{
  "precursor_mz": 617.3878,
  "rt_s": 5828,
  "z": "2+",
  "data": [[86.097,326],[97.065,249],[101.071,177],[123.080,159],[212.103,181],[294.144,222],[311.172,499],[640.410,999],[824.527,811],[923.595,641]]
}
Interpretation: NPVVAIPVVVAR - fairly confident, 90%
Modifications: none | Calculated monoisotopic mass: 1232.7605 Da | Precursor mass error: +0.4 ppm | Cleavages seen: 4 of 11 | Species: Chlamydomonas reinhardtii | Observed mass: 1232.761 Da | Order not shown by the fragments: N1-P2, A5-I6, P7-R12
Identified fragments:
* 640.410 = y6
* 824.527 = y8 +AI
* 923.595 = y9 +V
* 212.103 = b2 +NP
* 311.172 = b3 +V
* 294.144 = b3-NH3
* 86.097 = imm L/I

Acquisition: The sample material stems from Chlamydomonas reinhardtii. Digestion enzyme: trypsin. Run on Orbitrap Fusion.